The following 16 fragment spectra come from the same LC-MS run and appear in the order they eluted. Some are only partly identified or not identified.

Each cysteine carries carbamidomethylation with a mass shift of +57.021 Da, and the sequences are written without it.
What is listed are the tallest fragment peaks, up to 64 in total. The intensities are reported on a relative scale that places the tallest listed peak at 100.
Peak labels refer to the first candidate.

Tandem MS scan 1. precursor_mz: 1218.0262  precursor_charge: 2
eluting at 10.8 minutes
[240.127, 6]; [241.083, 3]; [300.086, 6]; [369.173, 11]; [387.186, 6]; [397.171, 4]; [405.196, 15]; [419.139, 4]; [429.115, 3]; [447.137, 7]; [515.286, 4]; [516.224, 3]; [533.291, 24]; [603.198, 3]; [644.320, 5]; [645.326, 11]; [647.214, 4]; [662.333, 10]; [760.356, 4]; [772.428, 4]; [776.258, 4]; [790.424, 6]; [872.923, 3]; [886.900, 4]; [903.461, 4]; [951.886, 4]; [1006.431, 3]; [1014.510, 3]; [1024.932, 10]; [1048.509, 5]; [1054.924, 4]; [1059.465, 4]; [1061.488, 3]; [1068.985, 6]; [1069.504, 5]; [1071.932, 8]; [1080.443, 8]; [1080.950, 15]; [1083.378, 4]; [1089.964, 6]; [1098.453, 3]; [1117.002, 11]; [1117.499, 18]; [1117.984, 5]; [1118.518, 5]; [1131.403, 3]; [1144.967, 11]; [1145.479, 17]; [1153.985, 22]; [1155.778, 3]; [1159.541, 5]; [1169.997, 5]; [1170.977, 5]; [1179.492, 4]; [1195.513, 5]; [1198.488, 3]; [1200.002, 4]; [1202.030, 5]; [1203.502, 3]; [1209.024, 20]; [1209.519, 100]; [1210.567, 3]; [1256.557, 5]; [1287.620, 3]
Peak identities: -
Best hit: no peptide assigned
Observed mass: 2434.038 Da

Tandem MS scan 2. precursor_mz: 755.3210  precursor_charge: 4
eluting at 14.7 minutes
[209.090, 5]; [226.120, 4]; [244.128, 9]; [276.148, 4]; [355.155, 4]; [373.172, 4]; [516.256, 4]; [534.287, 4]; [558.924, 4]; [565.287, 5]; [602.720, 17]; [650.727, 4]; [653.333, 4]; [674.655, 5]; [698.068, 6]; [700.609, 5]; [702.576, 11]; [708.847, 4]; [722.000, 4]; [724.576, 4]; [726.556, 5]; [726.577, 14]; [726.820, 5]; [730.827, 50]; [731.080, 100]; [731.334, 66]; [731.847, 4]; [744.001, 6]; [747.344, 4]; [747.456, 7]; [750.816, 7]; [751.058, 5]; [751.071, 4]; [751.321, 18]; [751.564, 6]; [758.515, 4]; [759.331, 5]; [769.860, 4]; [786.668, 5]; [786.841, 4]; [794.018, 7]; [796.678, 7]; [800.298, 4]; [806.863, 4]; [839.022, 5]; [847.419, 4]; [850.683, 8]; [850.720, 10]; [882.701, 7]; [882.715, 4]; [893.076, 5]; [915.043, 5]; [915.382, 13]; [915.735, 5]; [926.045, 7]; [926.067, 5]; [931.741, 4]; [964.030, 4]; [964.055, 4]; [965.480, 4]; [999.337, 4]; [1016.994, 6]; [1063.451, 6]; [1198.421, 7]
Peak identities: -
Best hit: unidentified
Observed mass: 3017.255 Da

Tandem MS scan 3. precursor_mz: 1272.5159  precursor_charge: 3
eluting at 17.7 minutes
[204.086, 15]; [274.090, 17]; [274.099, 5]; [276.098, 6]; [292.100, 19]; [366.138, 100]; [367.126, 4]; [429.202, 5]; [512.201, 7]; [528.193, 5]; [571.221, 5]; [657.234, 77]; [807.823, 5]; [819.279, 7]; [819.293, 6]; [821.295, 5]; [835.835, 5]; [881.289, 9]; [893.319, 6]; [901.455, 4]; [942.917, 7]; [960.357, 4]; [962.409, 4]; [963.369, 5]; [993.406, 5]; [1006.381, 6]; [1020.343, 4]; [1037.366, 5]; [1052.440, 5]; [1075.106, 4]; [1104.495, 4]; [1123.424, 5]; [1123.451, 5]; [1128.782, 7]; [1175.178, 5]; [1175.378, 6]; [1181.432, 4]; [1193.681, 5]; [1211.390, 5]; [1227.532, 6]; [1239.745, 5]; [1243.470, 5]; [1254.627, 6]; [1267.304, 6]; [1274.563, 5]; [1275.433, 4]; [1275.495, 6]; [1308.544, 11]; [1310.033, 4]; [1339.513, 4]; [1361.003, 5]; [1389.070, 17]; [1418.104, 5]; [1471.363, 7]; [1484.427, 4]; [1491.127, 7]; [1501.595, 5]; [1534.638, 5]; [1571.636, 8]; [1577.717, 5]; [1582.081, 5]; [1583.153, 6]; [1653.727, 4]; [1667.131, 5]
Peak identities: -
Best hit: unidentified
Observed mass: 3814.526 Da

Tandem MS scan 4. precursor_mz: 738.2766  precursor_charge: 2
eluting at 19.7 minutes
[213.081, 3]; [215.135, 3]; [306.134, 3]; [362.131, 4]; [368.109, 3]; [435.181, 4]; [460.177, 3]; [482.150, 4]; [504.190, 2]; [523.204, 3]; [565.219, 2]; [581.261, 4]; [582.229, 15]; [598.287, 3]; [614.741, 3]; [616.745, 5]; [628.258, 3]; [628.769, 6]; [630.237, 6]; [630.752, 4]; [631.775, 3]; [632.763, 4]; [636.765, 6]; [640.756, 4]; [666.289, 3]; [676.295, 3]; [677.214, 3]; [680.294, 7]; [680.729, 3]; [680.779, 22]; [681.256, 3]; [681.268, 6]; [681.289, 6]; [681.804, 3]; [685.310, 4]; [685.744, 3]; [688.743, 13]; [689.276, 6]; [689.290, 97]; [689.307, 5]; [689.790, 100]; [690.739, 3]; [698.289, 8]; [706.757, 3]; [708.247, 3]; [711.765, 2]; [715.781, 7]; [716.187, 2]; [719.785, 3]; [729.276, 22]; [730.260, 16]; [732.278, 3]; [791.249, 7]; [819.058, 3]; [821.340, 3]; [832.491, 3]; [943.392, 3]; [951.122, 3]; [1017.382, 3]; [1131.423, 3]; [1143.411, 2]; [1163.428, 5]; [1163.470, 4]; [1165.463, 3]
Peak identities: -
Best hit: no peptide assigned
Observed mass: 1474.539 Da

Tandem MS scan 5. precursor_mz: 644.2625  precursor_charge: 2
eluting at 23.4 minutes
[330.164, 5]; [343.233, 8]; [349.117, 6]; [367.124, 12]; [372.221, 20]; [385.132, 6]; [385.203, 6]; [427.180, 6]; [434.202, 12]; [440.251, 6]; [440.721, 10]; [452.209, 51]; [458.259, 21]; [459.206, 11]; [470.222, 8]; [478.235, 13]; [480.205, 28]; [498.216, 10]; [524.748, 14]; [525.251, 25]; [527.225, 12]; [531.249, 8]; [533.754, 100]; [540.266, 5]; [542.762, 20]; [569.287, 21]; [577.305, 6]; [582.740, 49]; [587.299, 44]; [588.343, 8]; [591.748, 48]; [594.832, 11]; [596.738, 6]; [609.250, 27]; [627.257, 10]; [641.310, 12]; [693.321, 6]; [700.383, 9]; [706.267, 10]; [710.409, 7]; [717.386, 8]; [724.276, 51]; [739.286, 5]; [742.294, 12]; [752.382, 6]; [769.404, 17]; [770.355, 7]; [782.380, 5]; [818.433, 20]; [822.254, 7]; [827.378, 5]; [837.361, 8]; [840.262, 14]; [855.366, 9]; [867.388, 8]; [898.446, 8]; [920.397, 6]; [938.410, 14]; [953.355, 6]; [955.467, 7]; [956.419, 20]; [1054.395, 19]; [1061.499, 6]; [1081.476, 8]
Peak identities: -
Best hit: no reliable match
Observed mass: 1286.510 Da

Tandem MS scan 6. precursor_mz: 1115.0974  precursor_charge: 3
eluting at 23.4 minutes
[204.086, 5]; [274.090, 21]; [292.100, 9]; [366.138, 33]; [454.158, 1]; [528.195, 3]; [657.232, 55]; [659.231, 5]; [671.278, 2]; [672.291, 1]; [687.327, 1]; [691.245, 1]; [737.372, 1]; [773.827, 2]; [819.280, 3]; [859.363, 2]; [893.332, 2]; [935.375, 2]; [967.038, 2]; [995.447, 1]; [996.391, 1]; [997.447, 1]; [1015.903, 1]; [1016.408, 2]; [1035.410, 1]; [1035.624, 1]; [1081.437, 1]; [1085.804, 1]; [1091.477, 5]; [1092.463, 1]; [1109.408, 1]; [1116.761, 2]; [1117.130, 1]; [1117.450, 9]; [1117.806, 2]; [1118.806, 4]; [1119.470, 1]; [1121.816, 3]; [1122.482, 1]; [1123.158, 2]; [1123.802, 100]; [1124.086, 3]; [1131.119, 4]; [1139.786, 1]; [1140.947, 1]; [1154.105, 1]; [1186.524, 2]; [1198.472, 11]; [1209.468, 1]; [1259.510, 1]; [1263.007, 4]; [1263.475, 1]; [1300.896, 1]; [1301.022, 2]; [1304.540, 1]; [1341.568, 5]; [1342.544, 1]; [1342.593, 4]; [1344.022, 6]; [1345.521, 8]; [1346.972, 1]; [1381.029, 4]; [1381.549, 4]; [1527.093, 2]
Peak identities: -
Best hit: none found
Observed mass: 3342.270 Da

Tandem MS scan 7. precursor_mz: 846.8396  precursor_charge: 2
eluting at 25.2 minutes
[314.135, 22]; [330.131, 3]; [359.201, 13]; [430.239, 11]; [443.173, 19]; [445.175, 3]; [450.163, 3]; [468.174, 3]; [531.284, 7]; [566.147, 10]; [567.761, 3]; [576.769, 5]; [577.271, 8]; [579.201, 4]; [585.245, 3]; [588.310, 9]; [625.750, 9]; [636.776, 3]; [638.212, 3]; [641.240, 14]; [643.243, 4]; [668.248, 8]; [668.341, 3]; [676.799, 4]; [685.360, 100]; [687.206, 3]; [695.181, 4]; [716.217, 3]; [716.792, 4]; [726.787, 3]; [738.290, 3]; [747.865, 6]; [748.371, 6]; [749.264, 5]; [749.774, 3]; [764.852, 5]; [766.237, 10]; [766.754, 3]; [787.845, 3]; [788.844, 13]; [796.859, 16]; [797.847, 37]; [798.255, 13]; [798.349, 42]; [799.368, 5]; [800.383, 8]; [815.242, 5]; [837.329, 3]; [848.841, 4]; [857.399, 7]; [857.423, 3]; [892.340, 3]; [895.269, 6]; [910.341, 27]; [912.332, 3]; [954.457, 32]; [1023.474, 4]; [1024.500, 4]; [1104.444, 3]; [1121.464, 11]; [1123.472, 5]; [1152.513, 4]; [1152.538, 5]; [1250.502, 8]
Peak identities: -
Best hit: no confident match
Observed mass: 1691.665 Da

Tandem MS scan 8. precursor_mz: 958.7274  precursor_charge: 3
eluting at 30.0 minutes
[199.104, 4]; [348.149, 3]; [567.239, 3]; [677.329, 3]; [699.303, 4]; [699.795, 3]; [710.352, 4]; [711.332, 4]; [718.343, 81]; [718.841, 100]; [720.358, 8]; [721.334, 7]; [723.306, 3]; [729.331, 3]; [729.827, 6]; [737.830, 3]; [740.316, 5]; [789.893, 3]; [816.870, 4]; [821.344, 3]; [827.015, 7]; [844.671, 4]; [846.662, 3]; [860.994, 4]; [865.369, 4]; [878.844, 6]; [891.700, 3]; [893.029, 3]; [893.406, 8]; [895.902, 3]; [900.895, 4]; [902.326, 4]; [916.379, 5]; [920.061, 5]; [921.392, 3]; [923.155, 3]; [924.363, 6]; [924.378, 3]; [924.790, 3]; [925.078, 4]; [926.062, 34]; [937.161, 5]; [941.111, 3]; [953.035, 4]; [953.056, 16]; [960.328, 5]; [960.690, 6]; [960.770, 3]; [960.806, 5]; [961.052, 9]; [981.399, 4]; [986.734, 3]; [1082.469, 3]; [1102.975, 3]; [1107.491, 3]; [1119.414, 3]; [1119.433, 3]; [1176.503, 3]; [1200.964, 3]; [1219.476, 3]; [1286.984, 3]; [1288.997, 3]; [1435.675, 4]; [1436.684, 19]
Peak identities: -
Best hit: unknown
Observed mass: 2873.160 Da

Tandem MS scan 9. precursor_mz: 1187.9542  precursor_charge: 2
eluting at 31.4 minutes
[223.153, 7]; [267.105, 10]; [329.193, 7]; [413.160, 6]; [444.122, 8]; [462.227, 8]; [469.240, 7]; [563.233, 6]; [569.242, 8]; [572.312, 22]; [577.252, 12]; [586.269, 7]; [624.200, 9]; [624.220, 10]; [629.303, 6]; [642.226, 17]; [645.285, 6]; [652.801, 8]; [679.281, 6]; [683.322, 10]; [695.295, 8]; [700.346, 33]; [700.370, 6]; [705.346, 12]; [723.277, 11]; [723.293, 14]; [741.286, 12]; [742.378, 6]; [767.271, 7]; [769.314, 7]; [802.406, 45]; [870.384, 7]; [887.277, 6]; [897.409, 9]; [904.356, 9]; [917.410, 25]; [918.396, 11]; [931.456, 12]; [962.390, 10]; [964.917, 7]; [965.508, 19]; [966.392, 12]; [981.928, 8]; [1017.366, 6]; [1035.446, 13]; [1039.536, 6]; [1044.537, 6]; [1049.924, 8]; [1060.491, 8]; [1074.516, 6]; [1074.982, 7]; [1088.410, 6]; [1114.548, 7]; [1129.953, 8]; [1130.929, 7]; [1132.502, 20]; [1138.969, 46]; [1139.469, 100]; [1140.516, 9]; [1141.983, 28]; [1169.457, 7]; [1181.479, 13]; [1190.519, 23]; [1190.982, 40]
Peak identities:
329.19,y3+
683.32,b6-NH3+
700.35,b6+
1181.48,y10+
Best hit: DDLDKIPS(ph)ETTTCNCESPGR (speculative) / DDLDKIPSET(ph)TTCNCESPGR (speculative) / DDLDKIPSETTTCNCES(ph)PGR (speculative)
The fragments leave the site open.
Observed mass: 2373.894 Da

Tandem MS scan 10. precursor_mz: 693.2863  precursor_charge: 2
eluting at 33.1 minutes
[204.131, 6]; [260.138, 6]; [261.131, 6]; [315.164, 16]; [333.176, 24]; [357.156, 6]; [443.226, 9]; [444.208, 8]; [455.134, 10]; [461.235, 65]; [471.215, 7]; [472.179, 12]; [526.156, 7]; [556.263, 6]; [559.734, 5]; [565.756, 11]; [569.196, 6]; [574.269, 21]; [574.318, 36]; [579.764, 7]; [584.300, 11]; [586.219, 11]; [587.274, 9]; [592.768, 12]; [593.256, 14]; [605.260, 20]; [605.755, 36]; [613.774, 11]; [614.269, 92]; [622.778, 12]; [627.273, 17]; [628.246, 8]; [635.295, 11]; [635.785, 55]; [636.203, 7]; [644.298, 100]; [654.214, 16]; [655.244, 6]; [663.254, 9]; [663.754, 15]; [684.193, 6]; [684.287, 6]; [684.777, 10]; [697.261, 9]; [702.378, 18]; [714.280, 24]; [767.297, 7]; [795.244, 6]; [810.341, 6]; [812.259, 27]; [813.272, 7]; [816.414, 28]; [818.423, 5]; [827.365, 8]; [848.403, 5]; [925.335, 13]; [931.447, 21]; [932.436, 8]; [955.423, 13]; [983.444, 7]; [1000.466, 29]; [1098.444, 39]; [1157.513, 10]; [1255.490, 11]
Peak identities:
204.13,y2+
315.16,y3-H2O+
333.18,y3+
443.23,y4-H2O+
444.21,y4-NH3+
461.24,y4+
627.27,b5-CH4SO+
628.25,y10-NH3++
684.29,parent-H2O++
684.78,parent-NH3++
810.34,y7+
925.34,b7+
Best hit: IEM(ox)WDSM(ox)QEGK (tentative)
Observed mass: 1384.558 Da

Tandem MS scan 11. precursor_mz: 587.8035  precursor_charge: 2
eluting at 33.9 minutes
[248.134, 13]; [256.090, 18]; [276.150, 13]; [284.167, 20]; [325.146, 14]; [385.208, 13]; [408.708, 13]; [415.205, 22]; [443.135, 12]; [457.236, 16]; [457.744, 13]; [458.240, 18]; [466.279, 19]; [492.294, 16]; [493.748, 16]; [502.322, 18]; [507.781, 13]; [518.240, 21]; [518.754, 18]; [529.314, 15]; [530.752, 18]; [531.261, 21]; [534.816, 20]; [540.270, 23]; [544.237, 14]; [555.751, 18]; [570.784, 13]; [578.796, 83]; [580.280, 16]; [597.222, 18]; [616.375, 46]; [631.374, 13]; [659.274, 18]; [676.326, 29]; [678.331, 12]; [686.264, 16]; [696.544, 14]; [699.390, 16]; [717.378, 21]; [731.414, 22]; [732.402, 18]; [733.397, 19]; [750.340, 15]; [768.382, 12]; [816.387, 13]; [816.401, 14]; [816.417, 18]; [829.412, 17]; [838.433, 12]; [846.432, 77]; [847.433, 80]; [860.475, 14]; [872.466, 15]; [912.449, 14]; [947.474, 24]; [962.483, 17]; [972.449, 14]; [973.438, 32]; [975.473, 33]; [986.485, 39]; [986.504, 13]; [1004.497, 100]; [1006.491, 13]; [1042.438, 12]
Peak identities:
415.21,y7-NH3++
493.75,y9-H2O++
578.80,parent-H2O++
616.38,y5+
829.41,y7-NH3+
846.43,y7+
847.43,y7+ 13C
947.47,y8+
986.49,y9-H2O+
1004.50,y9+
Best hit: GLGTDDNTLIR (good)
Matched intensity: 36%
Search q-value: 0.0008
Observed mass: 1173.592 Da
Residues the ladder does not order: G1-L2, N7-R11

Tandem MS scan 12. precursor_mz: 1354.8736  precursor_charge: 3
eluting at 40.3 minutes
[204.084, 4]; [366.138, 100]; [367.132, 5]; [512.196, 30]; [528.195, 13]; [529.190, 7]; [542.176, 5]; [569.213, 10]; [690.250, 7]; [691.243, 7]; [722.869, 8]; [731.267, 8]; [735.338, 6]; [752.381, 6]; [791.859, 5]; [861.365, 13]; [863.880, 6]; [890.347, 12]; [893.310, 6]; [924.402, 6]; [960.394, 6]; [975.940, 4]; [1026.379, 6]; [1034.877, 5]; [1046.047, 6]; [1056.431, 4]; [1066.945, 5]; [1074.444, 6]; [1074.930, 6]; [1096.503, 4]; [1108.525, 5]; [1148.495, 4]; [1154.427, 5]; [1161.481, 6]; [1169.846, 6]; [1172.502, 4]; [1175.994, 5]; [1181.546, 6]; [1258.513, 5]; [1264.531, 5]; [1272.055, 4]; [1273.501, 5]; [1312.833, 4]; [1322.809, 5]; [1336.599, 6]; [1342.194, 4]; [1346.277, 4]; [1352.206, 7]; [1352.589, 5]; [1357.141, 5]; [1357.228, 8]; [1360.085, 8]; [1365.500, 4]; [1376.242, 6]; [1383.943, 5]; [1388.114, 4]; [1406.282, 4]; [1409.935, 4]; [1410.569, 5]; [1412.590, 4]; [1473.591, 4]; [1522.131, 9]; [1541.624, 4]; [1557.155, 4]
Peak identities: -
Best hit: not identified
Observed mass: 4061.599 Da

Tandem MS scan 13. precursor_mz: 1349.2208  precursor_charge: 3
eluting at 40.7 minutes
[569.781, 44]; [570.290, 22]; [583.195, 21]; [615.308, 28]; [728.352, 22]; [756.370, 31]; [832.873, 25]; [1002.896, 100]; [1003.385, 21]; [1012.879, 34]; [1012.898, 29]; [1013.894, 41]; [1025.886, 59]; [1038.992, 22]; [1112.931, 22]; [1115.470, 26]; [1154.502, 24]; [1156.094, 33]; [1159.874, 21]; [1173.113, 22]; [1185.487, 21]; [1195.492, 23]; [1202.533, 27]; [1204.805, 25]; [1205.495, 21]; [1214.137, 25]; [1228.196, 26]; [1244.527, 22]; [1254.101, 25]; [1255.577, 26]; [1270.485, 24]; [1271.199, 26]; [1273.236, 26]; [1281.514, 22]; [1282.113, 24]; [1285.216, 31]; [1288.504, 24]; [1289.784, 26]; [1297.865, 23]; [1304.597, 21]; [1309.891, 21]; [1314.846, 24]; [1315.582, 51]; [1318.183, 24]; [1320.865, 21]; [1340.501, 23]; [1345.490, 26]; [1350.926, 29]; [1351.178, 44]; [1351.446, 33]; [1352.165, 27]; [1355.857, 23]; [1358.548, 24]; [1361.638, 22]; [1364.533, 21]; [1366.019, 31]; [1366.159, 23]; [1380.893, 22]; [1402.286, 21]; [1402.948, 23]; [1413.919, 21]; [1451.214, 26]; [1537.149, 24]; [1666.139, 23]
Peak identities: -
Best hit: none found
Observed mass: 4044.641 Da

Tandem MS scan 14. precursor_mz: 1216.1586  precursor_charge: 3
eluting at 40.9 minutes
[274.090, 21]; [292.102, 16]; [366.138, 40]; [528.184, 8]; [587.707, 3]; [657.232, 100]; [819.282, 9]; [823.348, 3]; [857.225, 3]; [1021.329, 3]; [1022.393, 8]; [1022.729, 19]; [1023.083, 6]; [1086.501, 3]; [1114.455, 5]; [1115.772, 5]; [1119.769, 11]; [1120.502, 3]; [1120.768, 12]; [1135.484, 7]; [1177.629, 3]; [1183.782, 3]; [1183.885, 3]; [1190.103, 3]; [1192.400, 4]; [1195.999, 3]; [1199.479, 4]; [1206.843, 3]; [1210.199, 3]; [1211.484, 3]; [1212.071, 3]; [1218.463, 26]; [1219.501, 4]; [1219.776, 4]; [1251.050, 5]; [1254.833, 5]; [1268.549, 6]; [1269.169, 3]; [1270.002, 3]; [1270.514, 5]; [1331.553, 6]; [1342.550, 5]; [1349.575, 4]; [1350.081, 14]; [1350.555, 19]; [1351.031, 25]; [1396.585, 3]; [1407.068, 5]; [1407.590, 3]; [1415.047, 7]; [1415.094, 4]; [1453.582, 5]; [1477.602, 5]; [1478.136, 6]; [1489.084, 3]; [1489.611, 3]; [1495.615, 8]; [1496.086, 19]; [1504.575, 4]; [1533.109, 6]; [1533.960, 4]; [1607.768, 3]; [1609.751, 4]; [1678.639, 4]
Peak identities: -
Best hit: no reliable match
Observed mass: 3645.454 Da

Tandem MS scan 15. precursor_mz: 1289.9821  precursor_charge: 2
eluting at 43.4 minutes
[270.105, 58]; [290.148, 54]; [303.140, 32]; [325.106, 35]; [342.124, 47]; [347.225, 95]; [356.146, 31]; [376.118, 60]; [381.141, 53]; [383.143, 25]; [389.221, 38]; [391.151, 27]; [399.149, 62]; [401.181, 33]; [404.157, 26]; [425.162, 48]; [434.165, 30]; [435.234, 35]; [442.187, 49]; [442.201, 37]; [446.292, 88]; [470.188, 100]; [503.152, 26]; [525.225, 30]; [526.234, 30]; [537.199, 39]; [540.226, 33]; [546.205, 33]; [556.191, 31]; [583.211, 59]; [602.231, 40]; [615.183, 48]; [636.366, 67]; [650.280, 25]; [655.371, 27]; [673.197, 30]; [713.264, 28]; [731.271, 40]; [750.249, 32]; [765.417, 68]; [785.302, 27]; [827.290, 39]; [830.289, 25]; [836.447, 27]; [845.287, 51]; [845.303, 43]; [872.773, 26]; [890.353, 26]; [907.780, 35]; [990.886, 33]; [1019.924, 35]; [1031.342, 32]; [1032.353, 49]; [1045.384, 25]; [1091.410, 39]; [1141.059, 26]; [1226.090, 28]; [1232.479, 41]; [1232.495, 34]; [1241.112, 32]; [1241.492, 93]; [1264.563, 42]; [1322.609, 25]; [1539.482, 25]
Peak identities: -
Best hit: unknown
Observed mass: 2577.950 Da

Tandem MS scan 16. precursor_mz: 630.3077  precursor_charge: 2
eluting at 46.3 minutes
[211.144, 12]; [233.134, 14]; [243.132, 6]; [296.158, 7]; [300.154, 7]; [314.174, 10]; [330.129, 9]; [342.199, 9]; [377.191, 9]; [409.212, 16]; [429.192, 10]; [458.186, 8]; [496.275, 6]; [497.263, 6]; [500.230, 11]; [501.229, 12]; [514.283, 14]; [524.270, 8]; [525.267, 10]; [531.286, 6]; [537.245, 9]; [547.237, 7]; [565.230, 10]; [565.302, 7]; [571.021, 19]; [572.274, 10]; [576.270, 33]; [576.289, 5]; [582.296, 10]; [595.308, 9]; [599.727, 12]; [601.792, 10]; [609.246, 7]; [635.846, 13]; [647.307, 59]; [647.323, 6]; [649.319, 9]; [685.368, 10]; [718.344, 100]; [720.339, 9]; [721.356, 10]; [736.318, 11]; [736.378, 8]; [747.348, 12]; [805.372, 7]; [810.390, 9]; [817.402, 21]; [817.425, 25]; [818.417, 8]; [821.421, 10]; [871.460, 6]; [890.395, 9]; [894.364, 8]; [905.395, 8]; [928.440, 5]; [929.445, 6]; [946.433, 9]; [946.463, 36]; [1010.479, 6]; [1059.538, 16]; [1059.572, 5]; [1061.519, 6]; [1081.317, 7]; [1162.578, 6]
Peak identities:
243.13,b2+
296.16,b3-H2O+
314.17,b3+
429.19,b4+
500.23,b5+
928.44,y8-H2O+
929.45,y8-NH3+
946.46,y8+
Best hit: ELADASQQLER (speculative)
Observed mass: 1258.601 Da

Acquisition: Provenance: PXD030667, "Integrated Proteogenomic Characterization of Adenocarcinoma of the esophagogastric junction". The sample was prepared from Homo sapiens. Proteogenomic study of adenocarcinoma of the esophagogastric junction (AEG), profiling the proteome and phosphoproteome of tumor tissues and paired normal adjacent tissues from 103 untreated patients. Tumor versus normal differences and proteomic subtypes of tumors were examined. enzyme=trypsin. Acquisition was done on autoflex.